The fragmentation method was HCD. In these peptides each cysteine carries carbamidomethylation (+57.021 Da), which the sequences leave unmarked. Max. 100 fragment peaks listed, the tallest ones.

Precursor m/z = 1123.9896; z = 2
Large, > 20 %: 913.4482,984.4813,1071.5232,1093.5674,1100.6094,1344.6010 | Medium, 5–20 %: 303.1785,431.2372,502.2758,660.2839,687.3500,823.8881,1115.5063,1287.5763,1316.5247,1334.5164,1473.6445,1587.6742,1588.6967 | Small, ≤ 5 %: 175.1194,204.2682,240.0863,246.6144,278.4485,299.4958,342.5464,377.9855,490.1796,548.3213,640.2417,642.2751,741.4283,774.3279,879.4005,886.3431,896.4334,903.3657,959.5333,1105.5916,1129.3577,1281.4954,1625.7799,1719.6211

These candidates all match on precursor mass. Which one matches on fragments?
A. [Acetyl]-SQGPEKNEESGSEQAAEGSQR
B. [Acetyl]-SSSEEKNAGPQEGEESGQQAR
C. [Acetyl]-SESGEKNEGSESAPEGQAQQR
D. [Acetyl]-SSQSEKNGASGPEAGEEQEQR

The answer is C. Matched b and y fragment ions: 2 for A, 2 for B, 16 for C and 2 for D.

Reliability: probable, 90%
Alternatives: SESGEK[Acetyl]NEGSESAPEGQAQQR - outside chance, 5%
Identified fragments (best match): y1+ 175.1194; y2+ 303.1785; y3+ 431.2372; y4+ 502.2758; b6-H2O+ 642.2751; b6+ 660.2839; y6+ 687.3500; b7+ 774.3279; b8-NH3+ 886.3431; y8-NH3+ 896.4334; b8+ 903.3657; y8+ 913.4482; y9+ 984.4813; y10+ 1071.5232; y12+ 1287.5763; b13-H2O+ 1316.5247; b13+ 1334.5164; y13+ 1344.6010; y14+ 1473.6445; y15+ 1587.6742